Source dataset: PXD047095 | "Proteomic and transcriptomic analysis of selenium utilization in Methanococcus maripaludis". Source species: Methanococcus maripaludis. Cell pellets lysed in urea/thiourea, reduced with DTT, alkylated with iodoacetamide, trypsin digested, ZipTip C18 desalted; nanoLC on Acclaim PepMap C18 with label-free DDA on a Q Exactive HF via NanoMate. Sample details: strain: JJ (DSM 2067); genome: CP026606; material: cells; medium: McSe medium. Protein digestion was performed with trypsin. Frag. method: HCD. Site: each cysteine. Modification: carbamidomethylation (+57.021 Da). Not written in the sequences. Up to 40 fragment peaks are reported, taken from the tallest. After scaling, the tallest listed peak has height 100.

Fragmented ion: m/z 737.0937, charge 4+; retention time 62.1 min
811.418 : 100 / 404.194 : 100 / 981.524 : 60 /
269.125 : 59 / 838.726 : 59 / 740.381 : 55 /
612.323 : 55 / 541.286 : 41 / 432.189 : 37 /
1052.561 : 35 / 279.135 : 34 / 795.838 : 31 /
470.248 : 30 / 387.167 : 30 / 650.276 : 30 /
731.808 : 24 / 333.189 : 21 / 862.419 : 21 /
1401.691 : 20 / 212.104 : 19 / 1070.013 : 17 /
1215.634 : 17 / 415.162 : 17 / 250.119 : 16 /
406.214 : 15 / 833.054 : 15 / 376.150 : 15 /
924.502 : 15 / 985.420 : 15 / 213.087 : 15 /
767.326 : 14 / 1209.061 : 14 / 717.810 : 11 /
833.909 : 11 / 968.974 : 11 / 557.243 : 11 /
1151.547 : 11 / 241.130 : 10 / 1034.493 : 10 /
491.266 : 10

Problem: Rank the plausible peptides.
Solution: GPNYPN[Deamidated]YAMNVGHQGEYAGIAQAAHSAR [0.95]

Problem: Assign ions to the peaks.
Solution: 212.104 = internal PN, 213.087 = internal PN[Deamidated], 241.130 = a3, 269.125 = b3, 333.189 = y3, 376.150 = internal YPN[Deamidated], 404.194 = a4, 406.214 = y8^2+, 415.162 = b4-NH3, 432.189 = b4, 470.248 = y4, 491.266 = y10^2+, 541.286 = y5, 612.323 = y6, 740.381 = y7, 811.418 = y8, 833.909 = y16^2+, 838.726 = y24^3+, 862.419 = y17^2+, 924.502 = y9, 968.974 = y19^2+, 981.524 = y10, 1034.493 = y20^2+, 1052.561 = y11, 1070.013 = y21^2+, 1151.547 = y22^2+, 1209.061 = y23^2+, 1215.634 = y12, 1401.691 = y14

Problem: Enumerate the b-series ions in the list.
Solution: b3 and b4.

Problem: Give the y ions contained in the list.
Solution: y3, y4, y5, y6, y7, y8, y9, y10, y11, y12, y14, y16, y17, y19, y20, y21, y22, y23 and y24.

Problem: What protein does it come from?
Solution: Methyl-coenzyme M reductase subunit alpha (HNP86_000167, A0A7J9NQV7), residues 475 to 502 (shared; other genes: 4).